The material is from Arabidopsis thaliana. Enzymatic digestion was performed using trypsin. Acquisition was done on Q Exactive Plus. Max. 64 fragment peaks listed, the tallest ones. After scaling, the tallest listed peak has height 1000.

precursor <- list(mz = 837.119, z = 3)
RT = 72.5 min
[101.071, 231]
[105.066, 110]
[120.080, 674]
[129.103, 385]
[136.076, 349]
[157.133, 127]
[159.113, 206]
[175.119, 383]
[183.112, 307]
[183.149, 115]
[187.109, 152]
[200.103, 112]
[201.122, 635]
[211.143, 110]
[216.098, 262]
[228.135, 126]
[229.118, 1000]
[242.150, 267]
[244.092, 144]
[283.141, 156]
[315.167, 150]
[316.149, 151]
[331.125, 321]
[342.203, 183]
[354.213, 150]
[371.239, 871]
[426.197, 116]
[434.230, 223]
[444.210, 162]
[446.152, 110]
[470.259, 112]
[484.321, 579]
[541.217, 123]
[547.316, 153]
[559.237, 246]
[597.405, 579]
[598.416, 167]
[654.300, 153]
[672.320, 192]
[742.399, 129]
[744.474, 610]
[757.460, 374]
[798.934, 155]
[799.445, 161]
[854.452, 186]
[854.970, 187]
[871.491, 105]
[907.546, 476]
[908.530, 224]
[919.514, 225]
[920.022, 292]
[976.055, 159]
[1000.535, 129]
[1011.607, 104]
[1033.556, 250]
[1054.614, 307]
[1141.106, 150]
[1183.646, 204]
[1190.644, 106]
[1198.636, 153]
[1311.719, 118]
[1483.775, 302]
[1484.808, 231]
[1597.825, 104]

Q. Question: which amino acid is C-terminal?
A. The residue is arginine (R).

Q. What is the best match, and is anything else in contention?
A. LDSQDLLQIGDKEFYFLLPVR (0.99)

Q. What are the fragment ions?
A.
b2 229.118
y3 371.239
immonium F 120.080
a2 201.122
y6 744.474
y5 597.405
y4 484.321
y7 907.546
y1 175.119
immonium Y 136.076
internal-DSQ 331.125
y8 1054.614
y12 1483.775
y15++ 13C 920.022
internal-LQ 242.150
internal-SQ 216.098
y17++ 1033.556
b5 559.237
immonium Q 101.071
y15++ 919.514
y9 1183.646
b6 672.320
y14-NH3++ 854.452
internal-DLL 342.203
b4 444.210
y16++ 976.055
y13++ 798.934
y20++ 1198.636
b6-H2O 654.300
b3 316.149
y3-NH3 354.213
y19++ 1141.106
internal-QD 244.092
y12++ 742.399
b5-H2O 541.217
b4-H2O 426.197
internal-LP-CO 183.149
internal-QDLL 470.259
internal-LP 211.143
internal-DSQD 446.152

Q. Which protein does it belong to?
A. FHA domain-containing protein FHA2 (FHA2, Q9SFV2), residues 98 to 118; number of other genes with the same peptide: 3.

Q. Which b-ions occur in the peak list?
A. b2, b3, b4, b5 and b6.

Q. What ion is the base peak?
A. For m/z 229.118, the assignment is b2: the first 2 residues (LD), charge 1+.

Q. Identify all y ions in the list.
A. y1, y3, y4, y5, y6, y7, y8, y9, y12, y13, y15, y16, y17, y19 and y20.